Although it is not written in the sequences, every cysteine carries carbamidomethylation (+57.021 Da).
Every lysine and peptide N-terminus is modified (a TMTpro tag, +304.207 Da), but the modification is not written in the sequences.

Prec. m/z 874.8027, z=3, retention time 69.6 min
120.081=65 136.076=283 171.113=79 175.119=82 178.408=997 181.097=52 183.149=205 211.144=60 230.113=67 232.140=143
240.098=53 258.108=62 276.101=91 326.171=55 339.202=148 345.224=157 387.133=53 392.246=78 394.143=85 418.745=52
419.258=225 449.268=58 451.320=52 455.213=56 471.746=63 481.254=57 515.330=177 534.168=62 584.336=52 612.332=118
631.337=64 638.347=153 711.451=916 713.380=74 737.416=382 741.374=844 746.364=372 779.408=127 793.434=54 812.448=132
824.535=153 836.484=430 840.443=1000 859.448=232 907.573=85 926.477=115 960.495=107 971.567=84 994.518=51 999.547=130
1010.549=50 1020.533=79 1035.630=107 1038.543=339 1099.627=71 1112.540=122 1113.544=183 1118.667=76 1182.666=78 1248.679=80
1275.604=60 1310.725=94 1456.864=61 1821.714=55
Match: SGYEVPTPIQM[Oxidation]QM[Oxidation]IPVGLLGR (prob. 99%)
Chemical formula: C110[13C]7H193N27[15N]2O34S2; Monoisotopic mass: 2621.3882 Da; Matched intensity: 56%; Cleavages seen: 15 of 20; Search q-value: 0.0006; Neutral mass: 2621.386 Da; Stretches of unproven order: P6-T7, P8-I9, Q10-M11, P15-V16, G17-L18
Matched peaks: y1 +R (175.119), y2 +G (232.140), y3 +L (345.224), y5 +GL (515.330), y7 +PV (711.451), y8 +I (824.535), y9 +M[Oxidation] (971.567), y10 +Q (1099.627), b1 +S (392.246), b2 +G (449.268), b3 +Y (612.332), b4 +E (741.374), b5 +V (840.443), b7 +PT (1038.543), b9 +PI (1248.679), y9-64 (907.573), y10-64 (1035.630), y11-64 (1182.666), y12-64 (1310.725), b7-18 (1020.533), a3 (584.336), a4 (713.380), a5 (812.448), a7 (1010.549), int(GL) (171.113), int(PI-28) (183.149), int(PI) (211.144), int(QM[Oxidation]) (276.101), int(EVP) (326.171), int(PIQ) (339.202), immonium Y (136.076)

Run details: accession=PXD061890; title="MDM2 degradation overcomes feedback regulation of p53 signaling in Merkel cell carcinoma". The sample material stems from Homo sapiens. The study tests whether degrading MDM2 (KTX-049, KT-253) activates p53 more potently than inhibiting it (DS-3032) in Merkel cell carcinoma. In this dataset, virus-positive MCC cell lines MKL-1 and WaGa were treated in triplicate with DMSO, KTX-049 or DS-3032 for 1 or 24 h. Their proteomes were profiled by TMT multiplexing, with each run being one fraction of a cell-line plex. Digested with trypsin. The instrument in this experiment was Orbitrap Fusion Lumos; ions were fragmented by HCD.